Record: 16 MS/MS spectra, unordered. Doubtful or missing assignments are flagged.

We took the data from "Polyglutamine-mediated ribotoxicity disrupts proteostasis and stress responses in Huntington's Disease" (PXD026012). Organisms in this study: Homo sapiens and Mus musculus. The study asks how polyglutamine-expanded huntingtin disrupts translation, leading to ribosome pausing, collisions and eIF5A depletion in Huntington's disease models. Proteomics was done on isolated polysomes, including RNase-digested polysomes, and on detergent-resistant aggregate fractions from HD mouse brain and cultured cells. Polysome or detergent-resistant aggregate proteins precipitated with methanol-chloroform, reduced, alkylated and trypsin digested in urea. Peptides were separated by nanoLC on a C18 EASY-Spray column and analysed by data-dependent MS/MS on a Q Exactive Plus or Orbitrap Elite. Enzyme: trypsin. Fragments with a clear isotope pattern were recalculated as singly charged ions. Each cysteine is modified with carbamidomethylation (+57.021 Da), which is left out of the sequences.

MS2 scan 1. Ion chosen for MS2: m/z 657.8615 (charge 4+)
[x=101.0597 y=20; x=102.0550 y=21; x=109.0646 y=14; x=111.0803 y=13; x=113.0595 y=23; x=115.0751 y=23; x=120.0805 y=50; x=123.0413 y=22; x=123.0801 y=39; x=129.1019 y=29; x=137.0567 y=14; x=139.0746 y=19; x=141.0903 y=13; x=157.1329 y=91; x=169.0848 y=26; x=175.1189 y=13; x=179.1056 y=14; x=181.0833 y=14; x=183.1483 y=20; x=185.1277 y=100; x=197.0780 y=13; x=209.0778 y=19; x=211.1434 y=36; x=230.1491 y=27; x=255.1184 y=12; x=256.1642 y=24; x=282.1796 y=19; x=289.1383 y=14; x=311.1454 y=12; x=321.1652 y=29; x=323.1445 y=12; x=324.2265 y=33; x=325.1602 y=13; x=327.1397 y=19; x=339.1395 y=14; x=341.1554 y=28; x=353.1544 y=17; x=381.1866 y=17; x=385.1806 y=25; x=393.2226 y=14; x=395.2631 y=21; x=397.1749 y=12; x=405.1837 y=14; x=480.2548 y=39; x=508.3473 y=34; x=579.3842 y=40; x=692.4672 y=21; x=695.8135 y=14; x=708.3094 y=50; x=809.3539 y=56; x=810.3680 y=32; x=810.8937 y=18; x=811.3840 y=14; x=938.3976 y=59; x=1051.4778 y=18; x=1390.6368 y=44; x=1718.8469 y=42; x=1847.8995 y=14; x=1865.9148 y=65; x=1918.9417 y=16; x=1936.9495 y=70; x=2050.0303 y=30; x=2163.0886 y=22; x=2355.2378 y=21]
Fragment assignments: no assignments
Leading candidate: unidentified

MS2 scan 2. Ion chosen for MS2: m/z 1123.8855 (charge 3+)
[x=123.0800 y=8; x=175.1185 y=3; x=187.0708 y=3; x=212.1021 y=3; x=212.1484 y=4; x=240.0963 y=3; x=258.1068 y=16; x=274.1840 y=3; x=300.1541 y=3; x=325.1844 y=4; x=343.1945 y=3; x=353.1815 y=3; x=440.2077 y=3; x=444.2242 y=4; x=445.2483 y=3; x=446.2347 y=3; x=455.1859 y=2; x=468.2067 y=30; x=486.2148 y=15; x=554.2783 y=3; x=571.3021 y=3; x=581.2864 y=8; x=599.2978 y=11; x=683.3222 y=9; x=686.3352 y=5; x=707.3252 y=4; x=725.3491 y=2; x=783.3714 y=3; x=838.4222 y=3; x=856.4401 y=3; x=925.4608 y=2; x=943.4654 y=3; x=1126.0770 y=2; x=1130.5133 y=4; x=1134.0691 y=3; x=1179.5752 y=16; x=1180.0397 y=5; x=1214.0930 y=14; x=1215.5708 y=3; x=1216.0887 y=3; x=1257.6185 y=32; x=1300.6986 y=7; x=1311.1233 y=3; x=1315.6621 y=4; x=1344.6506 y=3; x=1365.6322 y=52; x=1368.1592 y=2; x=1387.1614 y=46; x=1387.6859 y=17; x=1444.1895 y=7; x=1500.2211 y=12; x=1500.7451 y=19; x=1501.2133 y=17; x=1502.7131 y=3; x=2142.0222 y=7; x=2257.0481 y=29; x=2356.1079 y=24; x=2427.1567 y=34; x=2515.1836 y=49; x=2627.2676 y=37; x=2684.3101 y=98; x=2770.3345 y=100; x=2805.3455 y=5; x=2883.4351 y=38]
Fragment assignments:
175.1185	y1
274.1840	y2
1365.6322	y10
683.3222	y10^2
783.3714	y12^2
2142.0222	y17
2257.0481	y18
2356.1079	y19
2427.1567	y20
1214.0930	y20^2
1257.6185	y21^2
2627.2676	y22
2684.3101	y23
1500.2211	y26^2
187.0708	b2
258.1068	b3
486.2148	b5
599.2978	b6
686.3352	b7
856.4401	b9
943.4654	b10
240.0963	b3-18
353.1815	b4-18
468.2067	b5-18
581.2864	b6-18
725.3491	b8-18
838.4222	b9-18
925.4608	b10-18
571.3021	a6
300.1541	internal ALD
Leading candidate: EGALDLSGLSAVDTSQLFSIPKDFW[+31.9898]EQEVR, probability 80%

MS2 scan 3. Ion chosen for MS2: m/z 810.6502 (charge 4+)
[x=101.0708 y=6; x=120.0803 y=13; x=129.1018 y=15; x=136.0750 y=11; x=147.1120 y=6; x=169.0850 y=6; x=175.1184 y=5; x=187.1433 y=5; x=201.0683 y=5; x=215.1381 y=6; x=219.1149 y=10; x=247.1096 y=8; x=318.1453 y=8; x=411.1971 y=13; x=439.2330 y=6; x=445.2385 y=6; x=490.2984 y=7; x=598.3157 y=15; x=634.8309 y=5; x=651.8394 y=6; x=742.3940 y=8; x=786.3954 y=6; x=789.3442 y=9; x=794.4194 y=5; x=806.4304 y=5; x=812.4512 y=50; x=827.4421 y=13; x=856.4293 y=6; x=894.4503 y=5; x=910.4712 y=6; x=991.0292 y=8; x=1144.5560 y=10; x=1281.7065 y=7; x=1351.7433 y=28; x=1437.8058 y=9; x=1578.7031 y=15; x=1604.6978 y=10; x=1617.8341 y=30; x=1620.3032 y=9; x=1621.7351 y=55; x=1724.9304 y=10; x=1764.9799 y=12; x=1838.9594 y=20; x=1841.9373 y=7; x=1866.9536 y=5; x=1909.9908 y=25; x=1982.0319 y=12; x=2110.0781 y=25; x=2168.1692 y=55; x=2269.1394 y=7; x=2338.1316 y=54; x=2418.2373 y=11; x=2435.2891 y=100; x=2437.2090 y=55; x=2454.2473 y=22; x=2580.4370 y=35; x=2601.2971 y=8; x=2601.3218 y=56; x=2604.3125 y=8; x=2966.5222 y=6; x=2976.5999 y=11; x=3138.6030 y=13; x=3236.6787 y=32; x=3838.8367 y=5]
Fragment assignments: no assignments
Leading candidate: none found

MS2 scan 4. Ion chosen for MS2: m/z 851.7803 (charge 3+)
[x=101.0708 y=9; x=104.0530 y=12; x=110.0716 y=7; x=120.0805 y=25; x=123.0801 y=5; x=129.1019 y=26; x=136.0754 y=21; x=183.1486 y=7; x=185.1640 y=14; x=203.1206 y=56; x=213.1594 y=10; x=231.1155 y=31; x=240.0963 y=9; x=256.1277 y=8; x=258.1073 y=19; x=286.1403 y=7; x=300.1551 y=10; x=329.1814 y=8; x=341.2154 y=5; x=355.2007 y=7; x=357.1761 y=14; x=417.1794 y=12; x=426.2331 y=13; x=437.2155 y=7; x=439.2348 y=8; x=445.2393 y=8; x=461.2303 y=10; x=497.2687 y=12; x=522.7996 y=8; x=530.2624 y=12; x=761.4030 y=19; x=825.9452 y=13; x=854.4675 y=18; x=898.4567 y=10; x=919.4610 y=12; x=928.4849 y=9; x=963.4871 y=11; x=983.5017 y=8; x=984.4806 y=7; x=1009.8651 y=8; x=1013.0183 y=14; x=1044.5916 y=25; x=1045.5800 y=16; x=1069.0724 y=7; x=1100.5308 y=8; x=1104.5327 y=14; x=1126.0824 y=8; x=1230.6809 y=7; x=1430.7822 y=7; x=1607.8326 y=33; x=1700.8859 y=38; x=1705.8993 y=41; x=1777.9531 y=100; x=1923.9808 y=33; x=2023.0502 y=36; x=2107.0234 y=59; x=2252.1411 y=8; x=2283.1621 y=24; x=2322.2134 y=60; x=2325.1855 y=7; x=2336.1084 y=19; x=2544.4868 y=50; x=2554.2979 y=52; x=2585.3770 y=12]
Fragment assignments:
1044.5916	y8
522.7996	y8^2
1230.6809	y10
1923.9808	y16
2023.0502	y17
1126.0824	y19^2
2322.2134	y20
231.1155	b2
417.1794	b4
530.2624	b5
129.1019	y1-18
2252.1411	b20-17
203.1206	a2
185.1640	internal LV-28
213.1594	internal LV
286.1403	internal VAD
300.1551	internal ADL
101.0708	immonium Q
104.0530	immonium M
110.0716	immonium H
120.0805	immonium F
136.0754	immonium Y
Leading candidate: MVADLVENSYSISVPIFKQFHK isolated at M+1, probability 85%

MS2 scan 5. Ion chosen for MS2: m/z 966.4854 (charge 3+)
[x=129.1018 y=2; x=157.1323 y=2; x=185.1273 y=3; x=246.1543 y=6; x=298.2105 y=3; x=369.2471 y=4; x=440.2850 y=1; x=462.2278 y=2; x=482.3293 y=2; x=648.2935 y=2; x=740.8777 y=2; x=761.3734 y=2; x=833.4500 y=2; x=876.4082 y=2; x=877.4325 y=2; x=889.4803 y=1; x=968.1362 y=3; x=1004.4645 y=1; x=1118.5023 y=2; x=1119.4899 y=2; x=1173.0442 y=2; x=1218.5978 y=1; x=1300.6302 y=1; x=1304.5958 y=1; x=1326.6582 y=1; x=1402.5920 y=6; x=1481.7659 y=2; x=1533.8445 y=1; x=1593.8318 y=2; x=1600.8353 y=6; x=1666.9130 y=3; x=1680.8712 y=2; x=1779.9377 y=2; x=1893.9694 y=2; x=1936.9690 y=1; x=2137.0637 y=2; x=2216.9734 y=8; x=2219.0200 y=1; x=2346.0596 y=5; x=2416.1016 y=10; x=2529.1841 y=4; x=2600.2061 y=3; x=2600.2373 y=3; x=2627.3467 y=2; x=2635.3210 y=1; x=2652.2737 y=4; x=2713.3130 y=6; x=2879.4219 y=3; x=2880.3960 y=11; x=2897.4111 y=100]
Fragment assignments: no assignments
Leading candidate: no peptide assigned

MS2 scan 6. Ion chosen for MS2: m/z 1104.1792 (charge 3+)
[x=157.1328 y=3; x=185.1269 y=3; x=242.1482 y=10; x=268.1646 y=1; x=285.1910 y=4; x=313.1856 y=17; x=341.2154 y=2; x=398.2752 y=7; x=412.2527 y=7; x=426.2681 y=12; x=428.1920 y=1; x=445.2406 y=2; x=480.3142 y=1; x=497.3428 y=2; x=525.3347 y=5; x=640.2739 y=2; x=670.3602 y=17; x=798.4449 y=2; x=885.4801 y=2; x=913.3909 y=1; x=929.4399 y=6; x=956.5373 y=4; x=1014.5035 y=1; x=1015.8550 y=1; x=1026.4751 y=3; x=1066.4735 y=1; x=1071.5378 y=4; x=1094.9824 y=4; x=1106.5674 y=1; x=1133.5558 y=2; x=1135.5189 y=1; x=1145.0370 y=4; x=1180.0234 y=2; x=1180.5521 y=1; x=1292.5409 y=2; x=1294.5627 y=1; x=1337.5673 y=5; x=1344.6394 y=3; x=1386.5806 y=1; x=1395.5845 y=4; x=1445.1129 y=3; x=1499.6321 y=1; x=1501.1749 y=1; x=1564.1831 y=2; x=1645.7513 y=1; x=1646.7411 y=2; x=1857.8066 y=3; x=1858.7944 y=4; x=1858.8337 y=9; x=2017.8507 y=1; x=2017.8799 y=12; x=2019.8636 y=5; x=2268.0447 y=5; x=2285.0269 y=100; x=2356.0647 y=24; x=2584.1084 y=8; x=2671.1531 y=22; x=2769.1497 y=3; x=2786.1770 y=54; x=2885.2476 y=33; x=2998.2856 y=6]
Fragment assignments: no assignments
Leading candidate: unassigned

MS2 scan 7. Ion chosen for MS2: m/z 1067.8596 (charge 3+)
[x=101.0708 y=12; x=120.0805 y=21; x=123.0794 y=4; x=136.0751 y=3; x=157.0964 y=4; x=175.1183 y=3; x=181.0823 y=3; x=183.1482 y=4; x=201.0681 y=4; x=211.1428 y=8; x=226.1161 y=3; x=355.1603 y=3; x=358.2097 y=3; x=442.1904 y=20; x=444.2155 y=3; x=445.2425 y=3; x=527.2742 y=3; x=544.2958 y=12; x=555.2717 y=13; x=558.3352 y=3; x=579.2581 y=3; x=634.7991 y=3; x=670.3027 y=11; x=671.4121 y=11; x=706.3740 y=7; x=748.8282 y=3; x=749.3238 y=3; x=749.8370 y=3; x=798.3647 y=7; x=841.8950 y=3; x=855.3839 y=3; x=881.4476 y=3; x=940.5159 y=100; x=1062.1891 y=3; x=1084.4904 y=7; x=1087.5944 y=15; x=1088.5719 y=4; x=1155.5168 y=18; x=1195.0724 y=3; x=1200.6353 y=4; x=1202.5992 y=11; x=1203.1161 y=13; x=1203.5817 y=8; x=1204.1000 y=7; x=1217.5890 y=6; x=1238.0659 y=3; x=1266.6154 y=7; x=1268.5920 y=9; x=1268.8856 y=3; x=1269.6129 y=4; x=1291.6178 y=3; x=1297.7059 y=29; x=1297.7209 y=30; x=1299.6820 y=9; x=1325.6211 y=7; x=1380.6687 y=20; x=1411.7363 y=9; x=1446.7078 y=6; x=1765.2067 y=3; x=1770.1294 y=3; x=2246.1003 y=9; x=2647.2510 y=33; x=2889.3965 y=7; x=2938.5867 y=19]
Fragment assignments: no assignments
Leading candidate: unassigned

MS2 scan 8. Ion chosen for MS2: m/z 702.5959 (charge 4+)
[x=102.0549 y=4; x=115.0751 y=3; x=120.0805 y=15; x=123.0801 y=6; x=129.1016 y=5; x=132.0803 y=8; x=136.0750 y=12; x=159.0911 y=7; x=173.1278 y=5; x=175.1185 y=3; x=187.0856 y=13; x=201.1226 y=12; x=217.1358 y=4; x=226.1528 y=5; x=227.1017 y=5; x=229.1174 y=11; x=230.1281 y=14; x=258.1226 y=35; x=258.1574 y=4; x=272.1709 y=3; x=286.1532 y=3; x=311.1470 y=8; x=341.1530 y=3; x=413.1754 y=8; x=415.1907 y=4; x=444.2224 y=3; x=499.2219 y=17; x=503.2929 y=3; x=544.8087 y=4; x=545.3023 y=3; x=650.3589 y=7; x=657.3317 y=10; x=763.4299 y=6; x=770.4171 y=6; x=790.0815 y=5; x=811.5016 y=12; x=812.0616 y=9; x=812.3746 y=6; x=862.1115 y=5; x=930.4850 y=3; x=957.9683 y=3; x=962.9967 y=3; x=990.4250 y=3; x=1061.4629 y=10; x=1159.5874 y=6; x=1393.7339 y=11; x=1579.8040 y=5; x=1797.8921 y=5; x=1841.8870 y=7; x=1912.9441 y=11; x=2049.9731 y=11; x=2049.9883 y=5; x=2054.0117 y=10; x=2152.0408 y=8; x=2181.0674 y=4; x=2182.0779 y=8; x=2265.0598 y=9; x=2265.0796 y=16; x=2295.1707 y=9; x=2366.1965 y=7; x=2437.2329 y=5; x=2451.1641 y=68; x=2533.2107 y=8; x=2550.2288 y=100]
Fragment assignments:
175.1185	y1
811.5016	y7
1393.7339	y11
1579.8040	y13
1841.8870	y15
1912.9441	y16
2049.9883	y17
2265.0796	y19
2451.1641	y20
2550.2288	y21
258.1226	b2
2533.2107	y21-17
990.4250	b16-17^2
230.1281	a2
227.1017	internal PE
258.1574	internal WV-28
286.1532	internal WV
102.0549	immonium E
120.0805	immonium F
159.0911	immonium W
Leading candidate: AWVWNTHADFADECPK[+68.0262]PELLAIR, probability 35%

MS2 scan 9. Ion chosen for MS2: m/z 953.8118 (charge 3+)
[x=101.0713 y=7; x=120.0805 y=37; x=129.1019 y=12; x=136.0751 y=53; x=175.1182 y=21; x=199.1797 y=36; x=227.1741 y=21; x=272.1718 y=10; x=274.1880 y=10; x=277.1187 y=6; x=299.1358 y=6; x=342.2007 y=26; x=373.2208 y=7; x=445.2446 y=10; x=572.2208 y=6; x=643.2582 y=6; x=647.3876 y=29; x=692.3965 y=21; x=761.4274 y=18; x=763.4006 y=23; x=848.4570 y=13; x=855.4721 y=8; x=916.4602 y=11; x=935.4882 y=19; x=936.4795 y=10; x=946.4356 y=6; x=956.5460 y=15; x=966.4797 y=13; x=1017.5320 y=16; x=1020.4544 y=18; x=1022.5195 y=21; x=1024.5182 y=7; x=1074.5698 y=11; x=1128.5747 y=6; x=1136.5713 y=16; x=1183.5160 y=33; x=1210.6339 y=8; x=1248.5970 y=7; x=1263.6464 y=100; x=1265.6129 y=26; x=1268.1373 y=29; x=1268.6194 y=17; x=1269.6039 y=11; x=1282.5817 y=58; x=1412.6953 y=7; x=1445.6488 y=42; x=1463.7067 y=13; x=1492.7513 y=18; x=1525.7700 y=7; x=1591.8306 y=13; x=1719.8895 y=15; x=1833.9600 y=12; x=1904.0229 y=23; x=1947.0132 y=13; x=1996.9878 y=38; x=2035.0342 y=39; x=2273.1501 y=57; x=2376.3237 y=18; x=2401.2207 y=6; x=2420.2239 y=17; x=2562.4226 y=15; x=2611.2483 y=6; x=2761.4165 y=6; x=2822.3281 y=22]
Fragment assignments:
175.1182	y1
272.1718	y2
373.2208	y3
966.4797	y8
1263.6464	y11
1492.7513	y13
1591.8306	y14
1719.8895	y15
1947.0132	y17
1017.5320	y18^2
227.1741	b2
342.2007	b3
2273.1501	y21-98
2420.2239	y22-98
1210.6339	y22-98^2
1268.1373	y23-98^2
199.1797	a2
101.0713	immonium Q
120.0805	immonium F
Leading candidate: LLDFGS[+79.9663]LSNLQVTQPTVGM[+15.9949]NFKTPR, probability 95%

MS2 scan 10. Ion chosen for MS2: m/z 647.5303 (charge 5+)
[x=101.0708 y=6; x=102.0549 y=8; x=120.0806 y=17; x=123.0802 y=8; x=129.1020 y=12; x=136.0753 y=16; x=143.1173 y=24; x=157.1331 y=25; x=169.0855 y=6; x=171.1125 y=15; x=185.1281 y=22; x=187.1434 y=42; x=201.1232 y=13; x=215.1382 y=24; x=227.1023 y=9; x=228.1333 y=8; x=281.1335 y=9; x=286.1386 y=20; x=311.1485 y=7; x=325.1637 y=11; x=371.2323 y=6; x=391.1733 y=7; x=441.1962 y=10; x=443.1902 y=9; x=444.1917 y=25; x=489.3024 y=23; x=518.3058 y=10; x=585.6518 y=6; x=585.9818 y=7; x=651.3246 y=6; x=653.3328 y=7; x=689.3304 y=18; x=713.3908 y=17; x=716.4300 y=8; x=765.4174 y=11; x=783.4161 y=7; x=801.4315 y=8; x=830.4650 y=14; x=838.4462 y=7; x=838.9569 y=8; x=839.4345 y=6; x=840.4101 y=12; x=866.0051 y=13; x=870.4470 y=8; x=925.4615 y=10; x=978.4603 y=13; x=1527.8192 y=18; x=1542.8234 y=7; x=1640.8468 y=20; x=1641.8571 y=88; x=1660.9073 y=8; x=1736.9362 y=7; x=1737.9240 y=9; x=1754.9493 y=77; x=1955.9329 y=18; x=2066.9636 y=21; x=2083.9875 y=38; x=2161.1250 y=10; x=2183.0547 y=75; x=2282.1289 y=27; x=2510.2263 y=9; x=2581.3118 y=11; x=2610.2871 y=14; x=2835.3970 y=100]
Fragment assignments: no assignments
Leading candidate: no reliable match

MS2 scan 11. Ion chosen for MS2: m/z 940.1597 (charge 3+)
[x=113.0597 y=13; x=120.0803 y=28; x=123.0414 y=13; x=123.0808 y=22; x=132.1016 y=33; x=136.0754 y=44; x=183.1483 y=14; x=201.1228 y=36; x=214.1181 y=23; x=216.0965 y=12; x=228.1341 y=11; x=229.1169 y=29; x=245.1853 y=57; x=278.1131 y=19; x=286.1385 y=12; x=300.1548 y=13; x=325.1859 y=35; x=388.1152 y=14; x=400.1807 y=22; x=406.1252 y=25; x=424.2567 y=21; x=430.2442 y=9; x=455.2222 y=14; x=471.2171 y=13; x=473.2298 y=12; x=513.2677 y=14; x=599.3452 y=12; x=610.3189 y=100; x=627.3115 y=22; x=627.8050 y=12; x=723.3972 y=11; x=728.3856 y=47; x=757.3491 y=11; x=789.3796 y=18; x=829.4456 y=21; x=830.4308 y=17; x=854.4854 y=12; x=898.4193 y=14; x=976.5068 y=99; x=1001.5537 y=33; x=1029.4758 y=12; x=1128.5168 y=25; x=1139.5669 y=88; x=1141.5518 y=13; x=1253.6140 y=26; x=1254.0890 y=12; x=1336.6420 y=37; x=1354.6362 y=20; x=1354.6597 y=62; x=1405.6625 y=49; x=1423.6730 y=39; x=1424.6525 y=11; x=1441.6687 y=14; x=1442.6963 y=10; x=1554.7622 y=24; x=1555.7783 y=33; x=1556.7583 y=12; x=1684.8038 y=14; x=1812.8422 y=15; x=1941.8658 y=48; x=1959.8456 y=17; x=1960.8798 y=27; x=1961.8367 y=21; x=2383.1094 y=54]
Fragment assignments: no assignments
Leading candidate: no peptide assigned

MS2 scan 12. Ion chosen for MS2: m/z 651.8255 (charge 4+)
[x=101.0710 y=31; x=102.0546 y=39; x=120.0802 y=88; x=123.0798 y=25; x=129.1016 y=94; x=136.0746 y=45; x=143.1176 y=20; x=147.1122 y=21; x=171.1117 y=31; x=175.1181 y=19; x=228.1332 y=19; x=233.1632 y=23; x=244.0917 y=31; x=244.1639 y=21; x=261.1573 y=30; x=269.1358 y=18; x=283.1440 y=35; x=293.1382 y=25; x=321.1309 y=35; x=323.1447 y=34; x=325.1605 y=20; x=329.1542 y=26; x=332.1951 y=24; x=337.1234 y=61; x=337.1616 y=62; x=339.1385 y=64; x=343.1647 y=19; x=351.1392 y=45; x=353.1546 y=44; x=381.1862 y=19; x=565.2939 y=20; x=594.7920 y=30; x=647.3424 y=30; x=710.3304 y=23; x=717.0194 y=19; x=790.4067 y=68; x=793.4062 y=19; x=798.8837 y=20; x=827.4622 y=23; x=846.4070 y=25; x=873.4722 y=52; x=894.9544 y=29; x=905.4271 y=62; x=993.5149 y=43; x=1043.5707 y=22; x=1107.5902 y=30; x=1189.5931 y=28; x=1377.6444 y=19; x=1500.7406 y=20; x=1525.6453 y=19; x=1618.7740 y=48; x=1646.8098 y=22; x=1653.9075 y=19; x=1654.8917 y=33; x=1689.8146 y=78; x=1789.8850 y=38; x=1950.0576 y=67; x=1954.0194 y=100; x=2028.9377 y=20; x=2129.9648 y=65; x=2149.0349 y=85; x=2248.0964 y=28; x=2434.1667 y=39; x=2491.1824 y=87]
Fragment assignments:
147.1122	y1
1618.7740	y13
1689.8146	y14
894.9544	y15^2
2149.0349	y18
717.0194	y18^3
2248.0964	y19
2434.1667	y21
2491.1824	y22
171.1117	b2
228.1332	b3
129.1016	y1-18
143.1176	a2
244.0917	internal GGE
101.0710	immonium Q
102.0546	immonium E
Leading candidate: LGGEVSCLVAGTKCDK[+68.0262]VVQDLCK, probability 20%; alternatively LGGEVSCLVAGTK[+68.0262]CDKVVQDLCK, probability 15%
Same sequence; the site is what is uncertain.

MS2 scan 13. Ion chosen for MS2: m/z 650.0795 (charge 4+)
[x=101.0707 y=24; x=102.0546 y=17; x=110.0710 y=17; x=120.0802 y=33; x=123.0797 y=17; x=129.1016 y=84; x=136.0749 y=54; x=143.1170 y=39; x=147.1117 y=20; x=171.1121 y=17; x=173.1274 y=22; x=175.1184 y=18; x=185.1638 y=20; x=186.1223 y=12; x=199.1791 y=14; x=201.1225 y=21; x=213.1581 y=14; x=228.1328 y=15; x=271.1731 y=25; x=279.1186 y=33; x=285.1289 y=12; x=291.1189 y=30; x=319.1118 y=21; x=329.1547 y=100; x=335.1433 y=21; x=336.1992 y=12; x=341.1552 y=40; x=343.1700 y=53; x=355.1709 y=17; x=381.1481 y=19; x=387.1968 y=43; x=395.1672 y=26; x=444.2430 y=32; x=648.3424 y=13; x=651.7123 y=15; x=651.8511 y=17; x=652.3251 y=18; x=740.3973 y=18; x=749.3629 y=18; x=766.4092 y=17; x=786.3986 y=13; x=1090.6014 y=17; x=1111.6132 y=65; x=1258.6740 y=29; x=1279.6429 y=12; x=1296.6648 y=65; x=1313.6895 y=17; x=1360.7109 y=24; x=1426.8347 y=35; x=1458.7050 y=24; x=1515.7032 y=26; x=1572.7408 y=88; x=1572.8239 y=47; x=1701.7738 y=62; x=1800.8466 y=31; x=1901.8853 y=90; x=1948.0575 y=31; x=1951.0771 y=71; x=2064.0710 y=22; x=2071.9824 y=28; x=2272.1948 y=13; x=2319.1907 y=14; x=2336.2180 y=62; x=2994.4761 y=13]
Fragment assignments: no assignments
Leading candidate: none found

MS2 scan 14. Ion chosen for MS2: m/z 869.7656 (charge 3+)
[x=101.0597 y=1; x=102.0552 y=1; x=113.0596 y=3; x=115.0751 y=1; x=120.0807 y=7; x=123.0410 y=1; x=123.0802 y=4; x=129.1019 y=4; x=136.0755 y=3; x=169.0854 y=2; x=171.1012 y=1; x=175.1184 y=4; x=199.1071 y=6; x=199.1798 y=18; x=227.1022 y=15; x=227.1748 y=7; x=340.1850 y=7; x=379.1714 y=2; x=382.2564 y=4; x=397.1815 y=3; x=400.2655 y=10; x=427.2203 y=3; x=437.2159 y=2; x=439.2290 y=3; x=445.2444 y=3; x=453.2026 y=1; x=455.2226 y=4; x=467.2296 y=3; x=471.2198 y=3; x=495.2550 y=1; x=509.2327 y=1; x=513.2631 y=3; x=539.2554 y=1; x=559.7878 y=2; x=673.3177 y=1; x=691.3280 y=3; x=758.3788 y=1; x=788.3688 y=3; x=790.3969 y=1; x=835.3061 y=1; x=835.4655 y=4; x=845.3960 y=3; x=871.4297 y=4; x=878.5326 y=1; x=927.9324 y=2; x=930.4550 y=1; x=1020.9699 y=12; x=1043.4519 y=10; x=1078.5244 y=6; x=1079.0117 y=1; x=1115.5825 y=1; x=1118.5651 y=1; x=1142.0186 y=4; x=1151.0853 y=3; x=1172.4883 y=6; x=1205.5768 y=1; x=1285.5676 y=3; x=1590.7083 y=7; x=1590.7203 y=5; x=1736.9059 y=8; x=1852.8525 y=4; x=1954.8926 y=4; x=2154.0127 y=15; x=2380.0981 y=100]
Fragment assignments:
175.1184	y1
1043.4519	y8
1172.4883	y9
1285.5676	y10
1590.7203	y13
845.3960	y14^2
1852.8525	y15
1020.9699	y17^2
2154.0127	y18
1142.0186	y19^2
2380.0981	y20
227.1748	b2
199.1798	a2
199.1071	internal PE-28
227.1022	internal PE
340.1850	internal IPE
427.2203	internal PEIS
691.3280	internal PEISTY
102.0552	immonium E
120.0807	immonium F
136.0755	immonium Y
Leading candidate: IIPEISTYVGTFLEGCQDDPK[+68.0262]R isolated at M+1, probability 90%

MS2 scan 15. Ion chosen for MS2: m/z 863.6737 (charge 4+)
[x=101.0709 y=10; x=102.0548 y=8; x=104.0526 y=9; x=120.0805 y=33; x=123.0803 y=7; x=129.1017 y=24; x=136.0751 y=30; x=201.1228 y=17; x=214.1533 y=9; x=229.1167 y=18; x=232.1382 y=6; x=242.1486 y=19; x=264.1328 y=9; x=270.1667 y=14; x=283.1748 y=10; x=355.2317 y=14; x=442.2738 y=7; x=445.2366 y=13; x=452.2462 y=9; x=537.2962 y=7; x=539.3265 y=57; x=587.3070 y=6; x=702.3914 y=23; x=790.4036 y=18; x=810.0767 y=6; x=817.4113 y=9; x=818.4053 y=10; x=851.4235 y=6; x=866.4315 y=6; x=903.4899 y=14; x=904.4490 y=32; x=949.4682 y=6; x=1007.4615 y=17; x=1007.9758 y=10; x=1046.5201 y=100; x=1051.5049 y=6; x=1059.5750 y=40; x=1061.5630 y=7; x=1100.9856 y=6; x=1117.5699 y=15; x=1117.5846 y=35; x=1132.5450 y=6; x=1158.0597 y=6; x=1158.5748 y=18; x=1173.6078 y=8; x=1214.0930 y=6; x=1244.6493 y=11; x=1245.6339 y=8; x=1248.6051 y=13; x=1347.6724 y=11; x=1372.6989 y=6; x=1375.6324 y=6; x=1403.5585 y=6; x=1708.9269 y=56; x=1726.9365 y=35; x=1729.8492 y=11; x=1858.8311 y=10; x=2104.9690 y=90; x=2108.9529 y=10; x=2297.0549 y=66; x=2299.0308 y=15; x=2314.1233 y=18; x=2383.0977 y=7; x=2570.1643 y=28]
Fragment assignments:
232.1382	y2
442.2738	y4
539.3265	y5
270.1667	y5^2
702.3914	y6
817.4113	y7
904.4490	y8
1051.5049	y9
2104.9690	y18
790.4036	b8
903.4899	b9
452.2462	b9^2
1117.5846	b11
1248.6051	b12
1347.6724	b13
2314.1233	b21
1375.6324	b25^2
2297.0549	b21-17
2383.0977	b22-18
355.2317	internal AAIV
102.0548	immonium E
104.0526	immonium M
120.0805	immonium F
136.0751	immonium Y
Leading candidate: FLKSGDAAIVDMVPGK[+68.0262]PMCVESFSDYPPLGR, probability 35%

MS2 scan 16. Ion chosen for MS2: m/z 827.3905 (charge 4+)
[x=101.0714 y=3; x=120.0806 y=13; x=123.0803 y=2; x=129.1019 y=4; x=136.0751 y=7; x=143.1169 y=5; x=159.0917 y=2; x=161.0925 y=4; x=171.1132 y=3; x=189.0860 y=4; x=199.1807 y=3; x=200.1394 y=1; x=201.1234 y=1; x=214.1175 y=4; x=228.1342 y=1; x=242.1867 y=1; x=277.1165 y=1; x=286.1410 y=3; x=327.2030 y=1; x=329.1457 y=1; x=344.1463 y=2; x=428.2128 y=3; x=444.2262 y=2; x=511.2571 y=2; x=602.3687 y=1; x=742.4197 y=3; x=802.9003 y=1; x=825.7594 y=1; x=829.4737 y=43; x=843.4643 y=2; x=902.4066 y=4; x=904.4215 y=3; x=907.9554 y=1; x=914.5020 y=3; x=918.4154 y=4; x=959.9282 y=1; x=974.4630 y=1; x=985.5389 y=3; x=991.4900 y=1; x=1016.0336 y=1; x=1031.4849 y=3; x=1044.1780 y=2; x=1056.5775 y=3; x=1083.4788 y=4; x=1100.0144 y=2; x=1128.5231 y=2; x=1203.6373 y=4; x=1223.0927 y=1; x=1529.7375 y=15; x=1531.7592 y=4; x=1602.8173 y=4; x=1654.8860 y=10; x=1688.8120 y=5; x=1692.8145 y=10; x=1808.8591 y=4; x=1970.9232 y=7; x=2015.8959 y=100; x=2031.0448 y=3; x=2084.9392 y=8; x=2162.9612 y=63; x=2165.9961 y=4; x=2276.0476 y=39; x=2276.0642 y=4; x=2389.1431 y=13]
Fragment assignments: no assignments
Leading candidate: no confident match